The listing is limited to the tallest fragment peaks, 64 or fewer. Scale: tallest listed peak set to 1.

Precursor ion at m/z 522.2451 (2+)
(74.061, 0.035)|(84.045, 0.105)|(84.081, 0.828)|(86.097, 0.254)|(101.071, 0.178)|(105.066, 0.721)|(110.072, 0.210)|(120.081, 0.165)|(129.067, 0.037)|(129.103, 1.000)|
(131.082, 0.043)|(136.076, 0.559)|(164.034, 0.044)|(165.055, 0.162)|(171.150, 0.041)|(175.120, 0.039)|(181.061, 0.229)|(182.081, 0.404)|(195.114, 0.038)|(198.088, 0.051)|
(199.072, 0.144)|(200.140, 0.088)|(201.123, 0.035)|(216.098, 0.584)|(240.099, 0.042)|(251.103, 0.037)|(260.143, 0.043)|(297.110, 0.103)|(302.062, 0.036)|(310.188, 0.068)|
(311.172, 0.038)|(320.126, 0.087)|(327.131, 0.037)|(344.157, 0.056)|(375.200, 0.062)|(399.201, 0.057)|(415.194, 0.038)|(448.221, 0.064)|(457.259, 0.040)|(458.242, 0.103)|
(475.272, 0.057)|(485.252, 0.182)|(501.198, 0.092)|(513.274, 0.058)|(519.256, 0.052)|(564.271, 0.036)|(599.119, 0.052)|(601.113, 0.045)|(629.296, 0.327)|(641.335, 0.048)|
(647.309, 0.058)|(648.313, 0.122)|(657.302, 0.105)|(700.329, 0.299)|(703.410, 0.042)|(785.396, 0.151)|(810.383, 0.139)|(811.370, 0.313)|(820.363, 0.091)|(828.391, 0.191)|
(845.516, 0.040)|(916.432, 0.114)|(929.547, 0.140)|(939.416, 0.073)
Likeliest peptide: SQQAKFGDY (confidence 99%)
Formula: C46H66N12O16; Matched intensity: 50%; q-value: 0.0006; Protein: Arginine--tRNA ligase, cytoplasmic (RARS1, P54136); Precursor neutral mass: 1042.476 Da; Order not fixed by the main ion series: S1-Q2, F6-G7
Fragment assignments:
(74.061, 0.035) = unknown|(84.045, 0.105) = imm Q-NH3|(84.081, 0.828) = imm K-NH3|(86.097, 0.254) = unknown|(101.071, 0.178) = imm Q|(105.066, 0.721) = unknown|(110.072, 0.210) = unknown|(120.081, 0.165) = imm F|(129.067, 0.037) = unknown|(129.103, 1.000) = unknown|
(131.082, 0.043) = unknown|(136.076, 0.559) = imm Y|(164.034, 0.044) = unknown|(165.055, 0.162) = unknown|(171.150, 0.041) = unknown|(175.120, 0.039) = unknown|(181.061, 0.229) = unknown|(182.081, 0.404) = y_1|(195.114, 0.038) = unknown|(198.088, 0.051) = b_2-H2O|
(199.072, 0.144) = b_2-NH3|(200.140, 0.088) = unknown|(201.123, 0.035) = unknown|(216.098, 0.584) = b_2|(240.099, 0.042) = unknown|(251.103, 0.037) = unknown|(260.143, 0.043) = unknown|(297.110, 0.103) = y_2|(302.062, 0.036) = unknown|(310.188, 0.068) = unknown|
(311.172, 0.038) = unknown|(320.126, 0.087) = internal-FGD|(327.131, 0.037) = b_3-NH3|(344.157, 0.056) = b_3|(375.200, 0.062) = unknown|(399.201, 0.057) = unknown|(415.194, 0.038) = b_4|(448.221, 0.064) = internal-KFGD|(457.259, 0.040) = unknown|(458.242, 0.103) = unknown|
(475.272, 0.057) = unknown|(485.252, 0.182) = unknown|(501.198, 0.092) = y_4|(513.274, 0.058) = unknown|(519.256, 0.052) = unknown|(564.271, 0.036) = unknown|(599.119, 0.052) = unknown|(601.113, 0.045) = unknown|(629.296, 0.327) = y_5|(641.335, 0.048) = unknown|
(647.309, 0.058) = unknown|(648.313, 0.122) = unknown|(657.302, 0.105) = unknown|(700.329, 0.299) = y_6|(703.410, 0.042) = unknown|(785.396, 0.151) = unknown|(810.383, 0.139) = y_7-H2O|(811.370, 0.313) = y_7-NH3|(820.363, 0.091) = unknown|(828.391, 0.191) = y_7|
(845.516, 0.040) = unknown|(916.432, 0.114) = unknown|(929.547, 0.140) = unknown|(939.416, 0.073) = y_8-NH3

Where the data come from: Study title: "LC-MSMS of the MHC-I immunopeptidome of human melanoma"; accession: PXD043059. Source organism: Homo sapiens. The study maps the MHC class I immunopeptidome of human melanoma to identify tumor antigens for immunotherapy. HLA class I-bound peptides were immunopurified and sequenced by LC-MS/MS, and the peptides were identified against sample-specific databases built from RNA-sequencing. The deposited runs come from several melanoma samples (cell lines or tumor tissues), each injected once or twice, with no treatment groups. Protease: none. The mass spectrometer was orbitrap.